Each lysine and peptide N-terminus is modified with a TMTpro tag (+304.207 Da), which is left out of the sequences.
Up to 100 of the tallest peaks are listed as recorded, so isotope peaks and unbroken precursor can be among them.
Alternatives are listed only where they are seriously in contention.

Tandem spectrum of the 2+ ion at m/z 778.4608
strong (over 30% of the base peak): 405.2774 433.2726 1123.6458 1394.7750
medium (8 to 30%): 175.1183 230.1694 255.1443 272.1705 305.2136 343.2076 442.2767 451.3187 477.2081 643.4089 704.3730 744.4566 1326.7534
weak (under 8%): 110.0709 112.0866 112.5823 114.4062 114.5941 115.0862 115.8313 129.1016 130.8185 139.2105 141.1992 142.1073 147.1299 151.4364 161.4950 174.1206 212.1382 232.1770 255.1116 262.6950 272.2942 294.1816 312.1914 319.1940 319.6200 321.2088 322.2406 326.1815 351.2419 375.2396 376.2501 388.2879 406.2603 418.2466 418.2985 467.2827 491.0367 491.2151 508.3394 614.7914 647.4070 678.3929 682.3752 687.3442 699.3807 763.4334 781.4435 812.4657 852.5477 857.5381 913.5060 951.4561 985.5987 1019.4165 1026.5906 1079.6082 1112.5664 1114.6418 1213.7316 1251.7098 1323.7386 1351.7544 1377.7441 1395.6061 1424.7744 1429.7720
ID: QPLTIQEVAPR [99%]
Modified residues: only the fixed ones
Calculated mass: 1554.9054 Da
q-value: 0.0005
Order not fixed by the main ion series: none
Fragment matches:
112.0866: imm. R-NH3
175.1183: y1
255.1443: y2-NH3
272.1705: y2
294.1816: internal PLT-H2O
305.2136: cleaved tag
312.1914: internal PLT
326.1815: y3-NH3
343.2076: y3
405.2774: a1
433.2726: b1
442.2767: y4
643.4089: b3
682.3752: internal PLTIQE
699.3807: y6
744.4566: b4
812.4657: y7
857.5381: b5
913.5060: y8
985.5987: b6
1026.5906: y9
1114.6418: b7
1123.6458: y10

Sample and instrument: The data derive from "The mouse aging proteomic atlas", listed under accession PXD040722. The sample was obtained from Mus musculus. The sample: strain: C57BL/6J; genotype: wild type; mixed in run: ages 6, 15, 24 and 30 months. Cleavage enzyme: trypsin. Instrument: Orbitrap Fusion Lumos.